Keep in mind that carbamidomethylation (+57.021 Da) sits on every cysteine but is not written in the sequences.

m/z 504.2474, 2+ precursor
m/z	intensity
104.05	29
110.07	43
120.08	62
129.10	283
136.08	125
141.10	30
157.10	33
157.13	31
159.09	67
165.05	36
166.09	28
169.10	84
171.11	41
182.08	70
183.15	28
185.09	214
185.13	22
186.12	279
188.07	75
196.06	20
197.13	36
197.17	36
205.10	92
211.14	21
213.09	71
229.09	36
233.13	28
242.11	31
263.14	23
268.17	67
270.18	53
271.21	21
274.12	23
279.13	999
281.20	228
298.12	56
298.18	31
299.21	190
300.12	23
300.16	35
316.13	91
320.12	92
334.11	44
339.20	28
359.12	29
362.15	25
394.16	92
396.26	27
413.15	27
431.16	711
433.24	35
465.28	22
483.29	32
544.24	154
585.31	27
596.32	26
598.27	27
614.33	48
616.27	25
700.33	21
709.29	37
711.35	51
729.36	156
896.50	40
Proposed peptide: GKLPSMDPY (prob. 0.99)
Modified residues: none
Elemental formula: C45H70N10O14S
Error: +0.9 ppm
Intensity explained: 69%
From protein: UDP-glucuronosyltransferase (ugt-23, Q93242)
Residues: 473-481
Taxon: Caenorhabditis elegans
Measured neutral mass: 1006.480 Da
Order not shown by the fragments: G1-K2
Fragment ions: 104.05 imm(M), 136.08 imm(Y), 157.10 int PS-CO, 169.10 b2-NH3, 182.08 y1, 183.15 int LP-CO, 185.09 int PS, 186.12 b2, 211.14 int LP, 213.09 int DP, 271.21 a3, 279.13 y2, 281.20 b3-H2O, 298.12 int PSM-H2O, 298.18 int LPS, 299.21 b3, 316.13 int PSM, 334.11 int SMD, 394.16 y3, 396.26 b4, 431.16 int PSMD, 465.28 b5-H2O, 483.29 b5, 596.32 b6-H2O, 614.33 b6, 709.29 y6, 711.35 b7-H2O, 729.36 b7

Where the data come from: The origin of the sample is Caenorhabditis elegans. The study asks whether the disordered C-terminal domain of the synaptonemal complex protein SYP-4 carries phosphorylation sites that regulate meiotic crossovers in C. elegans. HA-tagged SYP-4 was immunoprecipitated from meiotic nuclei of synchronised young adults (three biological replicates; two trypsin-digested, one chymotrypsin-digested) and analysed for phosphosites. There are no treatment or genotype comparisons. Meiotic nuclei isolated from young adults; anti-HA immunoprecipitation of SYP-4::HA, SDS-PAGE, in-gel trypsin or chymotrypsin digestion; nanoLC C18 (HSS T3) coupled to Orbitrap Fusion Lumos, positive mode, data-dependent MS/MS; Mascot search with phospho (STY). Enzymatic digestion was performed using chymotrypsin.